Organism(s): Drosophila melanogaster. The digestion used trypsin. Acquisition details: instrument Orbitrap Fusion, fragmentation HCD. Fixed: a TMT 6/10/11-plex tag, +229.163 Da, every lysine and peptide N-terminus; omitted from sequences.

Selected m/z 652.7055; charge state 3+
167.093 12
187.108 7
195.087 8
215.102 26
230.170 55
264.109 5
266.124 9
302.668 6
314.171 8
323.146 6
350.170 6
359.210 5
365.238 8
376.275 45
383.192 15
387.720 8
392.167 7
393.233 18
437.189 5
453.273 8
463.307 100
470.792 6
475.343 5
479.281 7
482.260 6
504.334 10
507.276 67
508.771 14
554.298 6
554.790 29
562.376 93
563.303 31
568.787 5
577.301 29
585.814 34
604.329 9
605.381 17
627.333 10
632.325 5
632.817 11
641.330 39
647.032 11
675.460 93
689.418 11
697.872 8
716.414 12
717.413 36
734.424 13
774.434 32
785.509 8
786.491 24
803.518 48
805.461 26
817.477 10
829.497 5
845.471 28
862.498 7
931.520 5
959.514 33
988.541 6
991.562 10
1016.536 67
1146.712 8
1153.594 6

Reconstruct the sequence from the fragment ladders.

From precursor m/z 652.7055 and charge 3+, the neutral mass comes to 1955.095 Da.

y-ion series, C-terminus onward, starting at 19.018 (water plus a proton):
y1 376.275: +357.257 = K(+229.16)
y2 463.307: +87.032 = S
y3 562.376: +99.069 = V
y4 675.460: +113.084 = L/I
y5 803.518: +128.058 = Q
From the last y ion up to MH+: 1152.58 = a gap that this step does not resolve

Beginning at a proton (1.007), read the b ions from the N-terminus:
b1 393.233: +392.226 = Y with the terminal +229.16
b2 507.276: +114.043 = N
b3 604.329: +97.053 = P
b4 717.413: +113.084 = L/I
b5 774.434: +57.021 = G
b6 845.471: +71.037 = A
b7 959.514: +114.043 = N
b8 1016.536: +57.022 = G
b9 1153.594: +137.058 = H

The matching peptide is YNPLGANGHQLVSK; 1955.099 Da is its calculated mass. Caveat: nothing in these steps tells L from I.

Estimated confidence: 0.99
What each peak is:
167.093 int GH-CO
187.108 int VS
195.087 int GH
230.170 whole tag
266.124 int HQ
323.146 int GHQ
365.238 a1
376.275 y1
393.233 b1
437.189 int NGHQ
463.307 y2
470.792 y6 2+
479.281 a2
507.276 b2
562.376 y3
568.787 b9-NH3 2+
577.301 b9 2+
604.329 b3
632.325 b10-H2O 2+
632.817 b10-NH3 2+
641.330 b10 2+
647.032 p-NH3 3+
675.460 y4
689.418 a4
697.872 b11 2+
716.414 y12-H2O 2+
717.413 b4
774.434 b5
785.509 y5-H2O
786.491 y5-NH3
803.518 y5
817.477 a6
845.471 b6
931.520 a7
959.514 b7
988.541 a8
1016.536 b8
1153.594 b9